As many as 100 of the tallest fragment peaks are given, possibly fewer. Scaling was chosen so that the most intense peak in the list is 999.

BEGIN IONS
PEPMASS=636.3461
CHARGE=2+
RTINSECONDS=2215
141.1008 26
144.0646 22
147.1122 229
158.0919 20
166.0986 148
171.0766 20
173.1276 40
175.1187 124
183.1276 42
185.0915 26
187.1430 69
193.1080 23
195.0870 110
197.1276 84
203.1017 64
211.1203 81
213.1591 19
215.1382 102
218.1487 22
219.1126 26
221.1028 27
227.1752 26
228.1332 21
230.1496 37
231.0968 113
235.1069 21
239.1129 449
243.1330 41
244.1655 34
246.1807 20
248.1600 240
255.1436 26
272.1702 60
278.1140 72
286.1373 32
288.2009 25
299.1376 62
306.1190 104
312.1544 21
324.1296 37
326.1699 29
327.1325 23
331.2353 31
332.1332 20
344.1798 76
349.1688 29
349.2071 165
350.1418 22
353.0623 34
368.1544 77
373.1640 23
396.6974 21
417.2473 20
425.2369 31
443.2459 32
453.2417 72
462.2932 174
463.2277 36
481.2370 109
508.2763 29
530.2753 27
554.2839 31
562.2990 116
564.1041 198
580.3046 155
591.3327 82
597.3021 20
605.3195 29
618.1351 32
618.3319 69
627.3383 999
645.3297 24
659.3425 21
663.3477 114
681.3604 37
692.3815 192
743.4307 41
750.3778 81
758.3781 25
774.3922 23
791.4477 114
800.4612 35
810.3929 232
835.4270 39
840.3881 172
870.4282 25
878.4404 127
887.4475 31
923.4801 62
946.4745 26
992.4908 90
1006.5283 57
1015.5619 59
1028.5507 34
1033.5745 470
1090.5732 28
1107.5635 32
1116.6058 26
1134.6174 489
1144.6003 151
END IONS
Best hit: HTELVTELTTK
Reliability: 99%
Modifications: none
Formula: C55H94N14O20
Error: +0.6 ppm
Cleavages seen: 10 of 10
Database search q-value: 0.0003
Observed mass: 1270.678 Da
Order not fixed by the main ion series: none
Matched peaks: 147.1122: y1+, 185.0915: int(TT-H2O), 187.1430: int(LT-CO), 197.1276: int(LT-H2O), 203.1017: int(TT), 211.1203: a2+, 213.1591: int(LV), 215.1382: int(LT), 221.1028: b2-H2O+, 230.1496: y2-H2O+, 231.0968: int(TE), 239.1129: b2+, 243.1330: int(EL), 248.1600: y2+, 326.1699: int(TEL-H2O), 344.1798: int(TEL), 349.2071: y3+, 350.1418: b3-H2O+, 368.1544: b3+, 396.6974: b7-H2O++, 443.2459: int(TELV), 453.2417: b8-H2O++, 462.2932: y4+, 463.2277: b4-H2O+, 481.2370: b4+, 554.2839: b10-H2O++, 562.2990: b5-H2O+, 580.3046: b5+, 591.3327: y5+, 627.3383: parent-H2O++, 663.3477: b6-H2O+, 681.3604: b6+, 692.3815: y6+, 791.4477: y7+, 810.3929: b7+, 923.4801: b8+, 1006.5283: b9-H2O+, 1015.5619: y9-H2O+, 1033.5745: y9+, 1107.5635: b10-H2O+, 1116.6058: y10-H2O+, 1134.6174: y10+

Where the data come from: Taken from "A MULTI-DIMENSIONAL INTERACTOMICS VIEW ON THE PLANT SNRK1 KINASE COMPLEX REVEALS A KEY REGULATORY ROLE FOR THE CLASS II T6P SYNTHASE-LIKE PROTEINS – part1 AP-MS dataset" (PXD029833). Origin (species): Arabidopsis thaliana. Peptides were generated by digestion with trypsin.